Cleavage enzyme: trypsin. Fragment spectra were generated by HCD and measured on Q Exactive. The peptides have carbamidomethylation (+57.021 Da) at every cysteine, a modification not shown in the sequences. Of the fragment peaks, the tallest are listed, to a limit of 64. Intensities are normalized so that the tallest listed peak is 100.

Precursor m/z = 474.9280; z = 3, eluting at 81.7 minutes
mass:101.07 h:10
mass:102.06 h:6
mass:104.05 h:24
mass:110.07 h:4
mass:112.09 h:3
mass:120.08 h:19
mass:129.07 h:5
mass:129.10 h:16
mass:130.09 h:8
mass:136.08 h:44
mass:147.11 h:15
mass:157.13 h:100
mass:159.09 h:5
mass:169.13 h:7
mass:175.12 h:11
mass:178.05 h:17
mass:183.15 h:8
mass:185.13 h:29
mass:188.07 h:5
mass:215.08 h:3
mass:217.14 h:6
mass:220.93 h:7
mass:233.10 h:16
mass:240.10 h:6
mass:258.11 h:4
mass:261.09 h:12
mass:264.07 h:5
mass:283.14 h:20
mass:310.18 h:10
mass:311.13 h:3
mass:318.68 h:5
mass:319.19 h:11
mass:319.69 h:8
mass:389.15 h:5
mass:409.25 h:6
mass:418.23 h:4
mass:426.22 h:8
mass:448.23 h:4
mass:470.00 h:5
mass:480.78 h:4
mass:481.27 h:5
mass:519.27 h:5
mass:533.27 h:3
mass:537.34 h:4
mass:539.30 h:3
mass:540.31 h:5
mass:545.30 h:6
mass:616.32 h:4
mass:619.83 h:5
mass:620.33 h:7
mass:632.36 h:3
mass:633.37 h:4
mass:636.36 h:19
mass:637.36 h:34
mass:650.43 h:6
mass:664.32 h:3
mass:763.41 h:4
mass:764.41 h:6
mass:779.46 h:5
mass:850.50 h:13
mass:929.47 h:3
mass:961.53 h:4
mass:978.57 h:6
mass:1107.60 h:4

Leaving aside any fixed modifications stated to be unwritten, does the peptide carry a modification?
No, none.

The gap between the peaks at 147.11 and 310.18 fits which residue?
Measured gap 163.07 versus residue mass 163.06: a match to tyrosine (Y).

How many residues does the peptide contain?
The peptide has 12 residues.

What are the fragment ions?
{"147.11": "y1 +K", "310.18": "y2 +Y", "409.25": "y3 +V", "537.34": "y4 +K", "650.43": "y5 +L", "779.46": "y6 +E", "850.50": "y7 +A", "978.57": "y8 +Q", "1107.60": "y9 +E", "619.83": "y10++ +M", "185.13": "b2 +AL", "129.10": "y1-H2O", "130.09": "y1-NH3", "961.53": "y8-NH3", "480.78": "y8-H2O++", "481.27": "y8-NH3++", "545.30": "y9-H2O++", "157.13": "a2", "233.10": "int(ME-CO)", "240.10": "int(EQ-H2O)", "258.11": "int(EQ)", "261.09": "int(ME)", "389.15": "int(MEQ)", "101.07": "Imm-Q", "102.06": "Imm-E", "104.05": "Imm-M", "136.08": "Imm-Y", "620.33": "y10++ 13C"}

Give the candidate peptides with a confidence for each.
* ALMEQAELKVYK | 0.99

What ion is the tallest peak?
The ion a2 accounts for m/z 157.13: the first 2 residues (AL), charge 1+, minus CO.

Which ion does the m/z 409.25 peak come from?
The m/z 409.25 peak is y3, meaning the last 3 residues (VYK), charge 1+.

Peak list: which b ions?
b2.

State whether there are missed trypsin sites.
1 in total, after K9.